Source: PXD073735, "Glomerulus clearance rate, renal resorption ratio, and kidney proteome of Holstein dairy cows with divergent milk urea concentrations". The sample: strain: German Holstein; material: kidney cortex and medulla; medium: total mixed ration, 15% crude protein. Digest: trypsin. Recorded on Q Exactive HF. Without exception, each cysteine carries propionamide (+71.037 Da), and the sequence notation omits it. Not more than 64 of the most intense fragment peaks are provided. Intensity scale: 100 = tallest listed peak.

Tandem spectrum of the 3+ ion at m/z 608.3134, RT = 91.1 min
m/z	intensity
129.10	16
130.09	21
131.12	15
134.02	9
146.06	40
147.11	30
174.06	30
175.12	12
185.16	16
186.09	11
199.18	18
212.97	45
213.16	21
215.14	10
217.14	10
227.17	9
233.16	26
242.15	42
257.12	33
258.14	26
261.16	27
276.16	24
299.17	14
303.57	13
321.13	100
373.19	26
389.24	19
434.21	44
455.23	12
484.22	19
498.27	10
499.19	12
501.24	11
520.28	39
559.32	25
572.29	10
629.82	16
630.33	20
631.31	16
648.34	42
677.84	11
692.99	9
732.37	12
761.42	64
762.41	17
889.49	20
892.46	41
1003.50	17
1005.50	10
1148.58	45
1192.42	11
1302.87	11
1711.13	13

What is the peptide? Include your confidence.
[Acetyl]-MFLLQGAQMLQMLEK, firm

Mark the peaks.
{"b2": 321.13, "y6": 761.42, "y10": 1148.58, "b3": 434.21, "y5": 648.34, "internal LQ": 242.15, "y7": 892.46, "a1": 146.06, "y4": 520.28, "internal QGA": 257.12, "y1": 147.11, "b1": 174.06, "internal FL": 261.16, "y2-H2O": 258.14, "internal QML": 373.19, "internal FL-CO": 233.16, "y2": 276.16, "y1-NH3": 130.09, "y5-H2O": 630.33, "y3": 389.24, "internal LL-CO": 199.18, "y8-NH3": 1003.50, "y5-NH3": 631.31, "y11-H2O++": 629.82, "y1-H2O": 129.10, "internal LQG": 299.17, "b6": 732.37, "internal QG": 186.09, "internal LL": 227.17}